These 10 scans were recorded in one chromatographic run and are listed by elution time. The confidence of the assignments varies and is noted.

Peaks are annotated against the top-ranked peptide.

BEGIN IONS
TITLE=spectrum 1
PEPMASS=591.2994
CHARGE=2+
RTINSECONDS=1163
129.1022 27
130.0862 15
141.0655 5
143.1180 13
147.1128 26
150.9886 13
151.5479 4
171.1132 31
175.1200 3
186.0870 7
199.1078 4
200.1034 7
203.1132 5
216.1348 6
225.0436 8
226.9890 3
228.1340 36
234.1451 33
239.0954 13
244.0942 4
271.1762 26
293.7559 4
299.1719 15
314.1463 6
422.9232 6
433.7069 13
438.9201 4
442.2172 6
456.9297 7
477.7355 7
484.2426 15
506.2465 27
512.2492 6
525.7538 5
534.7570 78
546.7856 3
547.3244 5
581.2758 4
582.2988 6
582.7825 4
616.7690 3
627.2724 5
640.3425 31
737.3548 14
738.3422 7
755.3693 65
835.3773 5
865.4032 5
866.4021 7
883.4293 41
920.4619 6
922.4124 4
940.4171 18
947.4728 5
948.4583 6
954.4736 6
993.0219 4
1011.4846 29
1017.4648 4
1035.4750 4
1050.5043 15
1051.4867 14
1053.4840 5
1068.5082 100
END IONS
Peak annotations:
ion	m/z
y1 +K	147.1128
y2 +S	234.1451
y4 +SY	484.2426
y5 +R	640.3425
y6 +N[Deamidated]	755.3693
y7 +Q	883.4293
y7++	442.2172
y8 +A	954.4736
y8++	477.7355
y9 +G	1011.4846
y9++	506.2465
y10 +G	1068.5082
y10++	534.7570
b2 +IG	171.1132
b3 +G	228.1340
b4 +A	299.1719
b9	948.4583
y1-H2O	129.1022
y1-NH3	130.0862
y2-H2O	216.1348
y6-H2O	737.3548
y6-NH3	738.3422
y7-NH3	866.4021
y7-NH3++	433.7069
y10-H2O	1050.5043
y10-NH3	1051.4867
y10-H2O++	525.7538
a2	143.1180
a4	271.1762
a9	920.4619
precursor-H2O++	582.2988
precursor-NH3++	582.7825
int GGA	186.0870
int AQ	200.1034
int QN[Deamidated]	244.0942
int GGAQ	314.1463
Rank 1: IGGAQN[Deamidated]RSYSK
ID confidence: secure
Also possible: none close
Explained intensity: 83%
Protein's organism: Homo sapiens
Order not shown by the fragments: S8-Y9

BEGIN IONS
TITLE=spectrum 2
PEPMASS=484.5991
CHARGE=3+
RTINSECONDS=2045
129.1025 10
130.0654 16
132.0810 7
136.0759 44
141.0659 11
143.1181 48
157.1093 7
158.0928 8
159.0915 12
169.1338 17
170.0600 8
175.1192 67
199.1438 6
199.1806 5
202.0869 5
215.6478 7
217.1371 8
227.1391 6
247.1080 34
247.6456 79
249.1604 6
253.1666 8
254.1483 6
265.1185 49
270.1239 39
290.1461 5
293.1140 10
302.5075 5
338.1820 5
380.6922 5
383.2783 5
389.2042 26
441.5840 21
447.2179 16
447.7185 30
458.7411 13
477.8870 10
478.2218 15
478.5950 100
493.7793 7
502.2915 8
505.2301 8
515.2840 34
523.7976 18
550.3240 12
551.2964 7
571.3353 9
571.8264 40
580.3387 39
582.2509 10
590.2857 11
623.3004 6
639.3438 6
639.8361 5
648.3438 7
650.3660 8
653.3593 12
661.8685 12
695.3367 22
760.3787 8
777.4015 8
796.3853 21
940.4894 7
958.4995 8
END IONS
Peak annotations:
ion	m/z
y1 +R	175.1192
y3++ +YR	247.6456
y6 +PGE	777.4015
y6++	389.2042
y8++ +LR	523.7976
y9++ +L	580.3387
y10++ +Y	661.8685
y10+++	441.5840
b2 +Q[Deamidated]Y	293.1140
b8	958.4995
y1-H2O	157.1093
y1-NH3	158.0928
y6-NH3	760.3787
y6-NH3++	380.6922
y7-NH3++	458.7411
y8-NH3++	515.2840
y9-H2O++	571.3353
y9-NH3++	571.8264
y10-NH3++	653.3593
b8-H2O	940.4894
a2	265.1185
precursor-H2O+++	478.5950
int LLR	383.2783
immonium Y	136.0759
Rank 1: Q[Deamidated]YLLRPGEYRR
ID confidence: secure
Also possible: none close
Explained intensity: 56%
Protein's organism: Homo sapiens
Order not shown by the fragments: L4-R5, P6-E8, Y9-R10

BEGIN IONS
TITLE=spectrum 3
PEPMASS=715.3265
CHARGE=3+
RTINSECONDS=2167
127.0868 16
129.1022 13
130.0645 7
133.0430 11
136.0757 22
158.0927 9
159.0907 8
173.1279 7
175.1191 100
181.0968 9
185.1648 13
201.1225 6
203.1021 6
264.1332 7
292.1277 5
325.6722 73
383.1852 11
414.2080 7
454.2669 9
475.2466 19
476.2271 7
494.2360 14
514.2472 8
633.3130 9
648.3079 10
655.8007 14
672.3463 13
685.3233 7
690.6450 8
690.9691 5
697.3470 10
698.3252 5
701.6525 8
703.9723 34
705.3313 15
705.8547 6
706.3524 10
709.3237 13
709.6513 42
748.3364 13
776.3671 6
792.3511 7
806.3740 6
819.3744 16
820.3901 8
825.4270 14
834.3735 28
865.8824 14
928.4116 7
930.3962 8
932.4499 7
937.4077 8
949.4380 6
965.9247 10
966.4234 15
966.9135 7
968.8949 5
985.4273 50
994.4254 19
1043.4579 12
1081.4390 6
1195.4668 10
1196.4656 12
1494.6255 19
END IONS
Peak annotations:
ion	m/z
y1 +R	175.1191
y4 +GFD	494.2360
y5++ +R	325.6722
y6++ +D	383.1852
y8++ +LA	475.2466
y11++ +C[Carbamidomethyl]SN	655.8007
y14++ +SGE	792.3511
y15++ +F	865.8824
y16++ +E	930.3962
y17++ +A	965.9247
b3 +[Carbamidomethyl]-RAE	414.2080
b5 +FS	648.3079
b6 +G	705.3313
b7 +E	834.3735
b9 +C[Carbamidomethyl]S	1081.4390
b13	1494.6255
b17++	985.4273
y1-NH3	158.0927
y4-H2O	476.2271
y5-NH3	633.3130
y6-NH3	748.3364
y7-NH3	819.3744
y8-NH3	932.4499
a7	806.3740
precursor-H2O+++	709.3237
precursor-NH3+++	709.6513
int FSG	292.1277
immonium C(cam)	133.0430
y17++ 13C	966.4234
Rank 1: [Carbamidomethyl]-RAEFSGEC[Carbamidomethyl]SNLADRGFDR
ID confidence: uncertain
Also possible: RAE[Carbamidomethyl]FSGEC[Carbamidomethyl]SNLADRGFDR (outside chance)
Same sequence; the site is what is uncertain.

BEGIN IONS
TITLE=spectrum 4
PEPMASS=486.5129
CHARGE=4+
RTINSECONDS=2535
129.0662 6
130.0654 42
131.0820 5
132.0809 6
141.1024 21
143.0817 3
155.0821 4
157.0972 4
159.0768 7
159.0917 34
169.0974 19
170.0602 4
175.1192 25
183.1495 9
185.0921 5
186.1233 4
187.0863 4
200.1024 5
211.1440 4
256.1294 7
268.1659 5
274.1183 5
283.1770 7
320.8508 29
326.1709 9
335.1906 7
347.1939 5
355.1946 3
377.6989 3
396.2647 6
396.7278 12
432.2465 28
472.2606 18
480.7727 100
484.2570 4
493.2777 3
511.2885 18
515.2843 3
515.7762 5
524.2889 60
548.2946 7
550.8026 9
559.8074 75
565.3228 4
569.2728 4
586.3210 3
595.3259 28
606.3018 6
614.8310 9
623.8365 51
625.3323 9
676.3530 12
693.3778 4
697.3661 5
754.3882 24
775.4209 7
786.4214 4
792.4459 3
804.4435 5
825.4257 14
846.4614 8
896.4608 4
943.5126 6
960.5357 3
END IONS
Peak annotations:
ion	m/z
y1 +R	175.1192
y4 +SFR	565.3228
y5 +Q	693.3778
y5++	347.1939
y6 +V	792.4459
y6++	396.7278
y7++ +A	432.2465
y8 +P	960.5357
y8++	480.7727
y8+++	320.8508
y9++ +S	524.2889
y10++ +A	559.8074
y11++ +A	595.3259
y12++ +G	623.8365
b1 +[Carbamidomethyl]-K	186.1233
b2 +P	283.1770
b3 +I	396.2647
b4 +D	511.2885
b5 +W	697.3661
b6 +G	754.3882
b6++	377.6989
b7 +A	825.4257
b8 +A	896.4608
y4-NH3	548.2946
y5-NH3	676.3530
y6-NH3	775.4209
y7-NH3	846.4614
y8-NH3	943.5126
y8-NH3++	472.2606
y9-H2O++	515.2843
y9-NH3++	515.7762
y10-H2O++	550.8026
y11-H2O++	586.3210
y12-H2O++	614.8310
b4-H2O	493.2777
int GA	129.0662
int AS-CO	131.0820
int PA-CO	141.1024
int AA	143.0817
int SP-CO	157.0972
int AS	159.0768
int PA	169.0974
int PI-CO	183.1495
int SP	185.0921
int GAA	200.1024
int PI	211.1440
int ASP	256.1294
int PAV	268.1659
int PID	326.1709
int PIDWG	569.2728
immonium W	159.0917
Rank 1: [Carbamidomethyl]-KPIDWGAASPAVQSFRR
ID confidence: uncertain
Also possible: K[Carbamidomethyl]PIDWGAASPAVQSFRR (uncertain)
Same sequence; the site is what is uncertain.
Protein's organism: Homo sapiens

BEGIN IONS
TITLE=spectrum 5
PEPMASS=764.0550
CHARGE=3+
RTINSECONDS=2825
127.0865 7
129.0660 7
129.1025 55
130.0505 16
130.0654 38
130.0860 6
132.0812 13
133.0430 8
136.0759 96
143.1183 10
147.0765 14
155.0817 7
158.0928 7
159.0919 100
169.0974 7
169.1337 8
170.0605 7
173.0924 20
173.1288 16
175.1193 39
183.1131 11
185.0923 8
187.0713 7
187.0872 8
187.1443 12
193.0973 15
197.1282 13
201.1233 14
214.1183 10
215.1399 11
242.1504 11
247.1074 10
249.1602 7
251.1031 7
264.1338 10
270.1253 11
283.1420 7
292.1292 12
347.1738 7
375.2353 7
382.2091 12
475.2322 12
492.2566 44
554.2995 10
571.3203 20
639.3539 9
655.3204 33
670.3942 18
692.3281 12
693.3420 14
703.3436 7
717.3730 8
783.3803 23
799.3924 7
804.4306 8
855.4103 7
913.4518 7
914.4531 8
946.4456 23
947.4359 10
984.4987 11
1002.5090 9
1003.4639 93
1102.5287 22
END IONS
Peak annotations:
ion	m/z
y1 +R	175.1193
y4 +PGY	492.2566
y5 +Y	655.3204
y6 +Q	783.3803
y7 +Y	946.4456
y8 +G	1003.4639
y9 +V	1102.5287
y1-NH3	158.0928
y4-NH3	475.2322
b2-H2O	169.0974
int PG-CO	127.0865
int PG	155.0817
int YQ-CO	264.1338
int YQ	292.1292
immonium Y	136.0759
immonium W	159.0919
Rank 1: VSSVRVQSGTWVGYQYPGYR with an M+1 precursor
ID confidence: favoured
Also possible: VSSVRVQ[Deamidated]SGTWVGYQYPGYR (outside chance)
Either deamidation, or the instrument picked a heavier isotope.
Protein's organism: Homo sapiens

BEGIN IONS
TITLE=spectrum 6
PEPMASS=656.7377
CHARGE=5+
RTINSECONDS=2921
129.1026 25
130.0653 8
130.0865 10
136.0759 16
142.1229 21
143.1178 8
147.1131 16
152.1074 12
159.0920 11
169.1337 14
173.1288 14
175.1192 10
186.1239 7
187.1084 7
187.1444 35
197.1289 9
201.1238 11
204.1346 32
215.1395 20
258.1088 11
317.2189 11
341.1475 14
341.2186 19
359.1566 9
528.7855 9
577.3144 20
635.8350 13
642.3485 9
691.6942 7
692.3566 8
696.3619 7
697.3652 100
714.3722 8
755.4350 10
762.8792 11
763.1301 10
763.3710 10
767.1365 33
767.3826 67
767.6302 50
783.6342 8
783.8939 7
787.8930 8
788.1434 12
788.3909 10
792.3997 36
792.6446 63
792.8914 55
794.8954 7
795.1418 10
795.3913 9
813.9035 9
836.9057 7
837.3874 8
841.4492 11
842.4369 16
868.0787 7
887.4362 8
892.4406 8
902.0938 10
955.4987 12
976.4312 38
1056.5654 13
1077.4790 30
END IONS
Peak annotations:
ion	m/z
y1 +K	147.1131
y2 +G	204.1346
y3 +L	317.2189
y14++	841.4492
y17+++ +HRD	697.3652
b2 +LT	215.1395
y1-H2O	129.1026
y1-NH3	130.0865
y2-H2O	186.1239
y2-NH3	187.1084
b2-H2O	197.1289
a2	187.1444
Rank 1: LTSFRPAAC[Carbamidomethyl]ANHRDSRLTIFEQENFLGK with an M+1 precursor
ID confidence: uncertain
Also possible: LTSFRPAAC[Carbamidomethyl]AN[Deamidated]HRDSRLTIFEQENFLGK (outside chance)
Either deamidation, or the instrument picked a heavier isotope.

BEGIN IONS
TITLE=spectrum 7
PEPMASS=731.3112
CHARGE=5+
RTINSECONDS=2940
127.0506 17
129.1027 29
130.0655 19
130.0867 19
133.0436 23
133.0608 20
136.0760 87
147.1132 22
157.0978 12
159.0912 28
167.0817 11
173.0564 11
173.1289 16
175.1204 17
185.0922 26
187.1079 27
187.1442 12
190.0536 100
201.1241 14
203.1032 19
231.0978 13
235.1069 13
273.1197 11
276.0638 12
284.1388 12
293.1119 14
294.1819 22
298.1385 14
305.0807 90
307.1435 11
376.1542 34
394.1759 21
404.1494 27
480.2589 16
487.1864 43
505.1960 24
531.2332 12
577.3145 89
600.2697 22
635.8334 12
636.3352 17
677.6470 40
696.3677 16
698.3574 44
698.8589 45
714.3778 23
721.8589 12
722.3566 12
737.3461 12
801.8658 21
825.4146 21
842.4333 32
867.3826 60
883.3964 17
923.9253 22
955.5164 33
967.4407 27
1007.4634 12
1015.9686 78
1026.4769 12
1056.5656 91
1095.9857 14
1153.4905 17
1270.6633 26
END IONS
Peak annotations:
ion	m/z
y1 +K	147.1132
y2 +C[Carbamidomethyl]	307.1435
y3 +S	394.1759
y4 +H	531.2332
y11++	737.3461
y12++ +E	801.8658
y13++ +M	867.3826
y14++ +I	923.9253
y15++ +S	967.4407
y16++ +P	1015.9686
y16+++	677.6470
y17++ +C[Carbamidomethyl]	1095.9857
y18++ +D	1153.4905
b2 +GD	173.0564
y1-H2O	129.1027
y1-NH3	130.0867
y16-NH3++	1007.4634
int SGQ	273.1197
immonium C(cam)	133.0436
immonium Y	136.0760
Rank 1: GDFSGQMYETTEDC[Carbamidomethyl]PSIMEQ[Deamidated]FHMREIHSC[Carbamidomethyl]K with an M+1 precursor
ID confidence: probable
Also possible: none close
Explained intensity: 32%
Protein's organism: Homo sapiens
Order not shown by the fragments: G1-D2, F3-E12, Q20-I26

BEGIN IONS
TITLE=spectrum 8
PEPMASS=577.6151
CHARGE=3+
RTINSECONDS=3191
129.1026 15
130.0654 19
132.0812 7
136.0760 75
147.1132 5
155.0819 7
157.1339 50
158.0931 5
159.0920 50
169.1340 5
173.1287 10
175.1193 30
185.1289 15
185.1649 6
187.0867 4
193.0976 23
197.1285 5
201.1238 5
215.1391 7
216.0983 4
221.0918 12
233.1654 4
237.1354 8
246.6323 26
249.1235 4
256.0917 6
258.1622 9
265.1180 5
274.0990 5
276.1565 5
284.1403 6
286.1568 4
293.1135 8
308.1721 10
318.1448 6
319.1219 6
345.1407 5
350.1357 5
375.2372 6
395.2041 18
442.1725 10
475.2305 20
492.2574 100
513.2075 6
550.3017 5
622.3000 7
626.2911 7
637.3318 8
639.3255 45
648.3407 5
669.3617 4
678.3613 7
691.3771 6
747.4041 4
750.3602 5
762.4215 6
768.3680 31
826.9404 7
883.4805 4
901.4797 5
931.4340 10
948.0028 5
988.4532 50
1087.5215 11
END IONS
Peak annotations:
ion	m/z
y1 +R	175.1193
y3 +GY	395.2041
y4 +P	492.2574
y4++	246.6323
y5 +F	639.3255
y6 +E	768.3680
y7 +Y	931.4340
y8 +G	988.4532
y9 +V	1087.5215
b2 +AI	185.1289
y1-NH3	158.0931
y4-NH3	475.2305
y5-NH3	622.3000
y6-H2O	750.3602
b6-H2O	626.2911
a2	157.1339
int PG	155.0819
int GY-CO	193.0976
int GY	221.0918
int WV-CO	258.1622
int YE-CO	265.1180
int WV	286.1568
int YE	293.1135
int PGY	318.1448
int GYE	350.1357
immonium Y	136.0760
immonium W	159.0920
Rank 1: AIN[Deamidated]GTWVGYEFPGYR
ID confidence: probable
Also possible: none close
Explained intensity: 72%
Protein's organism: Homo sapiens
Order not shown by the fragments: A1-I2, N3-W6, G13-Y14

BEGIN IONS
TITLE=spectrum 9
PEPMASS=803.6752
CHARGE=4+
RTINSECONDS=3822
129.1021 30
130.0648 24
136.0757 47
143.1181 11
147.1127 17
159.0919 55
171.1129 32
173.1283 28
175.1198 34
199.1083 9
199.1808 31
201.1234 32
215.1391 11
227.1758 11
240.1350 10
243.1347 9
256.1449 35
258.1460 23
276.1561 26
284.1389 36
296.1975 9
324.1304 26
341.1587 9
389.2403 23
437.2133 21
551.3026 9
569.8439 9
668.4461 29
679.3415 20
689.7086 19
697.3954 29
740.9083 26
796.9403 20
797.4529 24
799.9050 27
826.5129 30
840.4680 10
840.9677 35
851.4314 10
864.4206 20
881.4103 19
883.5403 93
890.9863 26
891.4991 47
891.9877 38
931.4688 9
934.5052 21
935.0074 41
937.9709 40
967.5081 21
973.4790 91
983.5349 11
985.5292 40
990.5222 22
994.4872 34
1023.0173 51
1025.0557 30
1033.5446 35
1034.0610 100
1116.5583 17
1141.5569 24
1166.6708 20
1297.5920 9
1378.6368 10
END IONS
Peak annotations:
ion	m/z
y1 +K	147.1127
y2 +E	276.1561
y3 +L	389.2403
y13++	799.9050
y14++ +E	864.4206
y15++ +F	937.9709
y16++ +A	973.4790
y17++ +V	1023.0173
b6	668.4461
b8 +SA	826.5129
b9 +G	883.5403
b11 +PW	1166.6708
y1-H2O	129.1021
y2-H2O	258.1460
int GPW	341.1587
immonium W	159.0919
Rank 1: VRSIIVSAGPWVAFEQSNFRGEMFILEK with an M+1 precursor
ID confidence: probable
Also possible: none close
Explained intensity: 33%
Protein's organism: Homo sapiens
Order not shown by the fragments: V1-V6, S7-A8, P10-W11, Q16-I25

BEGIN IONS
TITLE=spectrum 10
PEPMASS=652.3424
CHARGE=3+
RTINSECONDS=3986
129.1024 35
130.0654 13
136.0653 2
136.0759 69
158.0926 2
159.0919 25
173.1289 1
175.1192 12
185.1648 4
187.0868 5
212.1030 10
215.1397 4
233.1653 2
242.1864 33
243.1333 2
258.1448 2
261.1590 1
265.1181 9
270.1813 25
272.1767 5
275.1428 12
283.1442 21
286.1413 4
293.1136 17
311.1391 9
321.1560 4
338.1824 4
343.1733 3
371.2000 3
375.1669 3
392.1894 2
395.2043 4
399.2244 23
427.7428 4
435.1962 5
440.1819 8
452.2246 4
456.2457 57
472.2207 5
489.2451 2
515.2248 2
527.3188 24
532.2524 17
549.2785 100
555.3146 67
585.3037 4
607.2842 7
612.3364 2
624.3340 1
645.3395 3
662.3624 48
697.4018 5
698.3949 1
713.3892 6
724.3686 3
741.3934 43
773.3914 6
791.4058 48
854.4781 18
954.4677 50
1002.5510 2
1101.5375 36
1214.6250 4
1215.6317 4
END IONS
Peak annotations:
ion	m/z
y1 +R	175.1192
y2 +Y	338.1824
y3 +N	452.2246
y4 +P	549.2785
y4++	275.1428
y5 +L	662.3624
y6 +E	791.4058
y7 +Y	954.4677
y8 +F	1101.5375
y9 +I	1214.6250
b2 +[Carbamidomethyl]-VL	270.1813
b3 +E	399.2244
b4 +G	456.2457
b5 +V	555.3146
b6 +W	741.3934
b7 +I	854.4781
y1-NH3	158.0926
y2-NH3	321.1560
y3-NH3	435.1962
y4-NH3	532.2524
y5-NH3	645.3395
y6-H2O	773.3914
a1	129.1024
a2	242.1864
a5	527.3188
int PN	212.1030
int LE-CO	215.1397
int IF-CO	233.1653
int LE	243.1333
int IF	261.1590
int YE-CO	265.1181
int FY-CO	283.1442
int EGV	286.1413
int YE	293.1136
int FY	311.1391
int PNY	375.1669
int FYE	440.1819
int EGVW	472.2207
immonium Y	136.0759
immonium W	159.0919
y9 13C	1215.6317
Rank 1: [Carbamidomethyl]-VLEGVWIFYELPNYR
ID confidence: favoured
Also possible: none close

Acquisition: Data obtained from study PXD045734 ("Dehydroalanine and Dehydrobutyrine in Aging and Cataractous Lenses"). The analysed material came from Homo sapiens. Experimental condition: material: lens fiber cells; extract: urea-insoluble fraction; lens region: outer nucleus. The enzyme used for digestion was trypsin. Tandem mass spectra were obtained on Q Exactive by means of HCD fragmentation.